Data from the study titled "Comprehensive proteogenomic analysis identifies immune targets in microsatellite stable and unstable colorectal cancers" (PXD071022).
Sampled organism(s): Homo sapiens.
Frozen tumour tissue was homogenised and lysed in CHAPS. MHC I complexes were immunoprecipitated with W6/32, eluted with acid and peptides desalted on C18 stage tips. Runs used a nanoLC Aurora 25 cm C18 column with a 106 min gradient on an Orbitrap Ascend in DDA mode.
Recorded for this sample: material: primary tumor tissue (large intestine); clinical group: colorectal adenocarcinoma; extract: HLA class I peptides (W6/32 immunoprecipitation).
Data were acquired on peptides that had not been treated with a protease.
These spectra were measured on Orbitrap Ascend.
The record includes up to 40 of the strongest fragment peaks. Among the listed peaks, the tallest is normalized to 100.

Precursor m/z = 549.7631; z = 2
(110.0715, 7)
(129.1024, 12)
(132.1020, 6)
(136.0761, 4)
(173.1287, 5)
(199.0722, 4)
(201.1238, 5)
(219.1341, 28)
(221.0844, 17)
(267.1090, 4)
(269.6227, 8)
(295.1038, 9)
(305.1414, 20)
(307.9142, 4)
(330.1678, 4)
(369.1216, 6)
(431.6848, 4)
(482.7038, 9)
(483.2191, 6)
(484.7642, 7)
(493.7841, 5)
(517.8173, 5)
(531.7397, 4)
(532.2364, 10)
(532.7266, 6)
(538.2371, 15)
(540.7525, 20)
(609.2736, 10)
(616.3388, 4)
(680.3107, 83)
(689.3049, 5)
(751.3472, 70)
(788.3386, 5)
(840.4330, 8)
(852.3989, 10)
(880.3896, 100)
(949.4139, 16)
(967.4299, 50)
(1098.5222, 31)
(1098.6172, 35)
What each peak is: 132.1020: y1, 219.1341: y2, 538.2371: b4, 609.2736: b5, 305.1414: b5²⁺, 680.3107: b6, 751.3472: b7, 880.3896: b8, 967.4299: b9, 201.1238: y2-H2O, 330.1678: y3-H2O, 949.4139: b9-H2O, 852.3989: a8, 540.7525: precursor-H2O²⁺, 1098.5222: precursor, 267.1090: internal-EH, 110.0715: H immonium
Shortlist:
  REHDAAAESL - 99%
PTMs: none
Formula: C44H71N15O18
Calculated mass: 1097.5102 Da
Precursor error: +1.4 ppm
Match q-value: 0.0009
From protein: Suppressor of IKBKE 1 (SIKE1, Q9BRV8)
Organism: Homo sapiens